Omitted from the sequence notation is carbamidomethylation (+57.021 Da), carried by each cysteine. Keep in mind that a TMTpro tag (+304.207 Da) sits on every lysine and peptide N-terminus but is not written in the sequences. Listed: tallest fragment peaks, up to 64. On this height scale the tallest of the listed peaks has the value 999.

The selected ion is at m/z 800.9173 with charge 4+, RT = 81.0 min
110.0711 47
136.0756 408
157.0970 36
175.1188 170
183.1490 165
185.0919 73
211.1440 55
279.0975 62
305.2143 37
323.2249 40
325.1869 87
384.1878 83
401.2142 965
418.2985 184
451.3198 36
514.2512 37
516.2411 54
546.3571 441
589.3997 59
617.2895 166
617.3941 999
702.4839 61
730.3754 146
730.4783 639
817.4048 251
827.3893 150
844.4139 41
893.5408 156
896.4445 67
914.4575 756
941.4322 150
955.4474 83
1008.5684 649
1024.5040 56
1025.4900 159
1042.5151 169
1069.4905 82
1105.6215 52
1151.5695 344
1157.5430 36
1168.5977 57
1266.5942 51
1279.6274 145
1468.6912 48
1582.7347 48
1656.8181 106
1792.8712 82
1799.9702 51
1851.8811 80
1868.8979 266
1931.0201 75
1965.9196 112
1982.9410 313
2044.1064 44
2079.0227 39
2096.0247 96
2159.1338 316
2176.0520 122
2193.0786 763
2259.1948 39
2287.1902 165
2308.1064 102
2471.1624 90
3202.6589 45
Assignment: LQALYDPINPDRETLDQPSLTDPER - low, 50%; else IQALYDPINPDRETLDQPSLTDPER - low, 50%
These differ only by I and L, which have the same mass.
Peak labels under the best match:
* 617.3941 = b3
* 401.2142 = y3
* 2193.0786 = y19
* 914.4575 = y8
* 1008.5684 = b6
* 730.4783 = b4
* 546.3571 = b2
* 136.0756 = imm(Y)
* 2159.1338 = b16
* 1982.9410 = y17
* 1868.8979 = y16
* 817.4048 = y7
* 418.2985 = b1
* 175.1188 = y1
* 1042.5151 = y9
* 617.2895 = y5
* 183.1490 = internal PI-CO
* 2287.1902 = b17
* 1025.4900 = y9-NH3
* 893.5408 = b5
* 730.3754 = y6
* 2176.0520 = y19-NH3
* 1965.9196 = y17-NH3
* 1656.8181 = y14
* 2308.1064 = y20
* 2096.0247 = y18
* 2471.1624 = y21
* 325.1869 = internal PIN
* 384.1878 = y3-NH3
* 1851.8811 = y16-NH3
* 1931.0201 = b14
* 185.0919 = internal PS
* 896.4445 = y8-H2O
* 279.0975 = internal YD
* 702.4839 = a4
* 589.3997 = a3
* 1024.5040 = y9-H2O
* 211.1440 = internal PI
* 516.2411 = y4
* 1105.6215 = b7
* 2044.1064 = b15
* 2259.1948 = a17
* 305.2143 = intact tag
* 514.2512 = internal PSLTD
* 1157.5430 = y10
* 157.0970 = internal PS-CO

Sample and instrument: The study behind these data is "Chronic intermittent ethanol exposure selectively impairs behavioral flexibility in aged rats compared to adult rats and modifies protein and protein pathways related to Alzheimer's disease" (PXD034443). The sample was prepared from Rattus norvegicus. The sample: material: hippocampus; time: young adult (8 weeks old at start); tmt mix: ethanol gavage and water gavage rats; fraction: 21. Cleaved with trypsin. Instrument: Q Exactive HF.